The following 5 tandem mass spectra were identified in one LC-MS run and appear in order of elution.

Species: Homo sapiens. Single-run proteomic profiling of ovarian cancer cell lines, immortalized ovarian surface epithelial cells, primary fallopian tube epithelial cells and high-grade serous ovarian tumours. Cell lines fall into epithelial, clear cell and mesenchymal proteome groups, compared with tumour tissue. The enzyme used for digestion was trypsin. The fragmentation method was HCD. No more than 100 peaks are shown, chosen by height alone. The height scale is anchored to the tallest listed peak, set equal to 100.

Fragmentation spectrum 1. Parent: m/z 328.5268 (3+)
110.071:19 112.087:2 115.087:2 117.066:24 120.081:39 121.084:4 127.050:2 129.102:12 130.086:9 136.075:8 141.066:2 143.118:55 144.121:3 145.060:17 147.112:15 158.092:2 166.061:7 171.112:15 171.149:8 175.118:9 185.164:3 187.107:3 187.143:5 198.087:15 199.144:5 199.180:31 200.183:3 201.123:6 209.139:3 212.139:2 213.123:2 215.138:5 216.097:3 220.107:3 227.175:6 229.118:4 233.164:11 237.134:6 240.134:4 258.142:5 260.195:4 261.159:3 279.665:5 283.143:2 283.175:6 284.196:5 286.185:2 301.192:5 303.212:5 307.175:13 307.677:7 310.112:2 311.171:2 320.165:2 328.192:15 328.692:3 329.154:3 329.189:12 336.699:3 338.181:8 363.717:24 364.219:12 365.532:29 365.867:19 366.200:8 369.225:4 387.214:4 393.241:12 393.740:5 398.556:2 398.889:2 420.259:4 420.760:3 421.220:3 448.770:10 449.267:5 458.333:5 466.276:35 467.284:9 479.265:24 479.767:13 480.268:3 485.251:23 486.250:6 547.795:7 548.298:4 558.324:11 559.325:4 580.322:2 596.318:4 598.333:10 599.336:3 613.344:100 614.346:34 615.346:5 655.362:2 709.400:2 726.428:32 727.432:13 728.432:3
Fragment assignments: y1 147.11, y2 303.21, y3 466.28, y4 613.34, y4++ 307.18, y5 726.43, y5++ 363.72, y6++ 420.26, y7++ 448.77, b2 145.06, b3 258.14, y1-H2O 129.10, y1-NH3 130.09, y2-NH3 286.19, y4-NH3 596.32, y5-NH3 709.40, b2-H2O 127.05, b3-H2O 240.13, a2 117.07, internal GL-CO 143.12, internal GL 171.11, internal LI-CO 199.18, internal LI 227.18, internal IF-CO 233.16, internal IF 261.16, internal GLI 284.20, internal IFYR 580.32, immonium R-NH3 112.09, immonium F 120.08, immonium Y 136.08, immonium F M+1 121.08, internal GL-CO M+1 144.12, internal LI-CO M+1 200.18, y4++ M+1 307.68, y5++ M+1 364.22, y6++ M+1 420.76, y7++ M+1 449.27, y4 M+1 614.35, y4 M+2 615.35, y5 M+1 727.43, y5 M+2 728.43
Leading candidate: SGLIFYRK
ID confidence: 99%
Modified residues: none
Protein's organism: Homo sapiens

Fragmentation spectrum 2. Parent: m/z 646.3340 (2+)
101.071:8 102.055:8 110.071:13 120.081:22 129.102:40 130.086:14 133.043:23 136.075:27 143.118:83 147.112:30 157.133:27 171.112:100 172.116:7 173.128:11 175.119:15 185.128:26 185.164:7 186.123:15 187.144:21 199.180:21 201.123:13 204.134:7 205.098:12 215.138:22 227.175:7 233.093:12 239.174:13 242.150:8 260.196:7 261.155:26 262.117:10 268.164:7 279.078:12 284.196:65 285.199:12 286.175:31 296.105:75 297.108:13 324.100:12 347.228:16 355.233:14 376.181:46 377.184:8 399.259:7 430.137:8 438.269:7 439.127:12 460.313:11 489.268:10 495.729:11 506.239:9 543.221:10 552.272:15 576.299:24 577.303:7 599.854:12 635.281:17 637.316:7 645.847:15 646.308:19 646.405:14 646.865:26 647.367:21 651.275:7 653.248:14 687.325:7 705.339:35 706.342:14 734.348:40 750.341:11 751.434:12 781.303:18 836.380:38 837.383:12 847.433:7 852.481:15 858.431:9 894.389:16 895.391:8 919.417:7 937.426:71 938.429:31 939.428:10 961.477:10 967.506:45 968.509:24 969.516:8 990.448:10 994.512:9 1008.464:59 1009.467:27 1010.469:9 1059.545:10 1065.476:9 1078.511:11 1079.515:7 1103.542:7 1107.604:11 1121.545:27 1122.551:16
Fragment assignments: y1 147.11, y2 204.13, y3 261.16, y4 376.18, y5 489.27, y6 576.30, y7 705.34, y8 836.38, y9 937.43, y10 1008.46, y11 1121.55, b2 171.11, b3 284.20, b4 355.23, y1-H2O 129.10, y1-NH3 130.09, y2-H2O 186.12, y7-H2O 687.33, y9-H2O 919.42, y10-H2O 990.45, y10-H2O++ 495.73, y11-H2O 1103.54, y11-H2O++ 552.27, b5-H2O 438.27, a2 143.12, internal LA-CO 157.13, internal SL-CO 173.13, internal LA 185.13, internal SL 201.12, internal TM 233.09, internal LAT-H2O 268.16, internal LAT 286.18, immonium E 102.06, b2 M+1 172.12, b3 M+1 285.20, y4 M+1 377.18, y6 M+1 577.30, y7 M+1 706.34, y8 M+1 837.38, y9 M+1 938.43, y9 M+2 939.43, y10 M+1 1009.47, y10 M+2 1010.47, y11 M+1 1122.55
Leading candidate: AVLATMESLN[+0.9840]GGK
ID confidence: 99%
Modified residues: deamidation on N10
Protein's organism: Homo sapiens

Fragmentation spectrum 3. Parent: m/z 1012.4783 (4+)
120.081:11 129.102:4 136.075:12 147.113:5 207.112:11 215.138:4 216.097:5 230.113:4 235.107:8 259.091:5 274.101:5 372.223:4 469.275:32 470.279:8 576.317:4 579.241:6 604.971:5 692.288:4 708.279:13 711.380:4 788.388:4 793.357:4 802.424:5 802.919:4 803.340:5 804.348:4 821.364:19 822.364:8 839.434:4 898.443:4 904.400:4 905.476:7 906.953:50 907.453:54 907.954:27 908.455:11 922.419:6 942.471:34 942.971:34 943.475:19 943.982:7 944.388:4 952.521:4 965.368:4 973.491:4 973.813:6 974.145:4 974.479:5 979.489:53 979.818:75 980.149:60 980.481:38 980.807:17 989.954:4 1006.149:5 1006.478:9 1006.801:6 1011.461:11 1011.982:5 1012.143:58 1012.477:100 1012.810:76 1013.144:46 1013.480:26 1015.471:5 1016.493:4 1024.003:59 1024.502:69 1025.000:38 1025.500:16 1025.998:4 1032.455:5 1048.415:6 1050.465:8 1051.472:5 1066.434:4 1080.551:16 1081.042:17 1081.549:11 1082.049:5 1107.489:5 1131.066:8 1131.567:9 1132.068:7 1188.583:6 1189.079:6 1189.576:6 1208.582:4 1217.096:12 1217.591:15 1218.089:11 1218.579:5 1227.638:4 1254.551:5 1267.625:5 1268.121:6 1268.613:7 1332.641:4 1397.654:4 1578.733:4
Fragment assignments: y1 147.11, y3 372.22, y4 469.28, y6 711.38, y7 839.43, y8 952.52, y10 1227.64, y15++ 906.95, y15+++ 604.97, y16++ 942.47, y17++ 1024.00, y18++ 1080.55, y19++ 1131.07, y20++ 1188.58, y21++ 1217.10, y22++ 1267.63, b2 235.11, b5 579.24, b6 708.28, b7 821.36, b8 922.42, b9 1050.47, b10 1107.49, b11 1254.55, y1-H2O 129.10, y15-NH3++ 898.44, b8-H2O 904.40, b9-H2O 1032.46, a2 207.11, internal IT 215.14, internal SQ 216.10, internal TQ 230.11, internal EE 259.09, internal TGD 274.10, immonium F 120.08, immonium Y 136.08, y4 M+1 470.28, b7 M+1 822.36, y15++ M+1 907.45, y15++ M+2 907.95, y15++ M+3 908.46, y16++ M+1 942.97, y16++ M+2 943.48, y16++ M+3 943.98, y17++ M+1 1024.50, y17++ M+2 1025.00, y17++ M+3 1025.50, b9 M+1 1051.47, y19++ M+1 1131.57, y19++ M+2 1132.07, y20++ M+1 1189.08, y20++ M+2 1189.58, y21++ M+1 1217.59, y21++ M+2 1218.09, y22++ M+1 1268.12, y22++ M+2 1268.61
Leading candidate: AYSQEEITQGFEETGDTLYAPYSTHFQLQNQPPQK via the M+1 peak
ID confidence: 90%
Modified residues: none
Protein's organism: Homo sapiens

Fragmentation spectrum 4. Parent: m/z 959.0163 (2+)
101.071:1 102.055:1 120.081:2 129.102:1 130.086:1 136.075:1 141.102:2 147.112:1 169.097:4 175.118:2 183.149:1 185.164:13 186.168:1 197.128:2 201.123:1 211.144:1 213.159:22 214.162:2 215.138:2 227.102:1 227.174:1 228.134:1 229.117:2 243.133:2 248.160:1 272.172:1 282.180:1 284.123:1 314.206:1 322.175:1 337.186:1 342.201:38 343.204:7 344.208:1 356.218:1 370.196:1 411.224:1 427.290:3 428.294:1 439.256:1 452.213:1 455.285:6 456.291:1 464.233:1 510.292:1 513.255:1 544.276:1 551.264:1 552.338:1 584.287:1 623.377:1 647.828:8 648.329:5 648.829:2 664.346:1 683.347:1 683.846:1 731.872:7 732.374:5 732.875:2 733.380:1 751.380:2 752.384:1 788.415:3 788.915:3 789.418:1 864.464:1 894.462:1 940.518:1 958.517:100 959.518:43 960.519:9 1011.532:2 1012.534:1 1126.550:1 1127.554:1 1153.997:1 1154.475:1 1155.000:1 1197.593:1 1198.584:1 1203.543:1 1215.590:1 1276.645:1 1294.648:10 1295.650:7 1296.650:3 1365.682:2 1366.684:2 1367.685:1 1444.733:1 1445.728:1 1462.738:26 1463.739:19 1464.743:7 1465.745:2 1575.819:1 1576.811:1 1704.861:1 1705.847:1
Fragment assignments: y1 147.11, y2 248.16, y4 464.23, y5 551.26, y6 664.35, y7 751.38, y8 864.46, y9 1011.53, y10 1126.55, y11 1197.59, y12 1294.65, y12++ 647.83, y13 1365.68, y13++ 683.35, y14 1462.74, y14++ 731.87, y15 1575.82, y15++ 788.42, y16 1704.86, b2 213.16, b3 342.20, b4 455.29, b5 552.34, b6 623.38, y1-H2O 129.10, y1-NH3 130.09, y12-H2O 1276.65, y14-H2O 1444.73, a2 185.16, a3 314.21, a4 427.29, internal PA-CO 141.10, internal PA 169.10, internal LP-CO 183.15, internal LS 201.12, internal LP 211.14, internal EL-CO 215.14, internal VE 229.12, internal EL 243.13, internal LPA 282.18, internal PAD 284.12, internal PAPA 337.19, internal ELPA 411.22, internal VELP 439.26, internal PAPAD 452.21, internal PADFL 544.28, immonium E 102.06, immonium F 120.08, a2 M+1 186.17, b2 M+1 214.16, b3 M+1 343.20, b3 M+2 344.21, a4 M+1 428.29, b4 M+1 456.29, y12++ M+1 648.33, y12++ M+2 648.83, y13++ M+1 683.85, y14++ M+1 732.37, y14++ M+2 732.88, y14++ M+3 733.38, y7 M+1 752.38, y15++ M+1 788.92, y15++ M+2 789.42, y9 M+1 1012.53, y10 M+1 1127.55, y12 M+1 1295.65, y12 M+2 1296.65, y13 M+1 1366.68, y13 M+2 1367.69, y14-H2O M+1 1445.73, y14 M+1 1463.74, y14 M+2 1464.74, y14 M+3 1465.75, y15 M+1 1576.81
Leading candidate: IVELPAPADFLSLSSETK
ID confidence: 99%
Modified residues: none
Protein's organism: Homo sapiens

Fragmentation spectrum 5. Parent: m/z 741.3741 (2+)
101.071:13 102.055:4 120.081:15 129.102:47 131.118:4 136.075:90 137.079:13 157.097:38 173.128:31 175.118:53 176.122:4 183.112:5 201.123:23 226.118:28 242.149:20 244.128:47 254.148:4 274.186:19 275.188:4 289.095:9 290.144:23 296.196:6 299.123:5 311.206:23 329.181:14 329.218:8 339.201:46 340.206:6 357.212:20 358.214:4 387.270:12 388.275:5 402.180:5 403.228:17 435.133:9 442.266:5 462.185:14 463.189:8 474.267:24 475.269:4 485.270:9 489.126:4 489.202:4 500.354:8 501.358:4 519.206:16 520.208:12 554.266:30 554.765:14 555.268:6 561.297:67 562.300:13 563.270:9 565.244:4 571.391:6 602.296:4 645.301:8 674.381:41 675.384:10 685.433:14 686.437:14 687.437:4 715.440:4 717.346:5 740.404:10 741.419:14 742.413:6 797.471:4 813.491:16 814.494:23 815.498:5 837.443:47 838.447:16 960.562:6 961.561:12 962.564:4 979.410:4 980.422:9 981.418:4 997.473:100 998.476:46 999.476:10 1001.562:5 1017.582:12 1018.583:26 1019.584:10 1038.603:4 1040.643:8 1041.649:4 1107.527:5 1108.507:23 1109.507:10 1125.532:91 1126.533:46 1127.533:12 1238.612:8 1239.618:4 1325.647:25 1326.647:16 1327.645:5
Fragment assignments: y1 175.12, y2 290.14, y3 403.23, y4 474.27, y5 561.30, y6 674.38, y7 837.44, y8 997.47, y9 1125.53, y9++ 563.27, y10 1238.61, y11 1325.65, b1 157.10, b2 244.13, b3 357.21, b4 485.27, b5 645.30, y6-NH3++ 329.18, y9-H2O 1107.53, y9-NH3 1108.51, y9-H2O++ 554.27, b2-H2O 226.12, b3-H2O 339.20, a1 129.10, a3 329.22, internal SI-CO 173.13, internal SI-H2O 183.11, internal SI 201.12, internal IQ 242.15, internal QC[+57.0215] 289.10, internal IQC[+57.0215] 402.18, internal IQC[+57.0215]Y 565.24, immonium Q 101.07, immonium Y 136.08, immonium Y M+1 137.08, y1 M+1 176.12, b3-H2O M+1 340.21, b3 M+1 358.21, y4 M+1 475.27, y9-H2O++ M+1 554.77, y9-H2O++ M+2 555.27, y5 M+1 562.30, y6 M+1 675.38, y7 M+1 838.45, y8 M+1 998.48, y8 M+2 999.48, y9-NH3 M+1 1109.51, y9 M+1 1126.53, y9 M+2 1127.53, y10 M+1 1239.62, y11 M+1 1326.65, y11 M+2 1327.65
Leading candidate: [+43.0058]-LSIQC[+57.0215]YLSALDR
ID confidence: 99%
Modified residues: carbamylation on the N-terminus and carbamidomethylation on C5
Protein's organism: Homo sapiens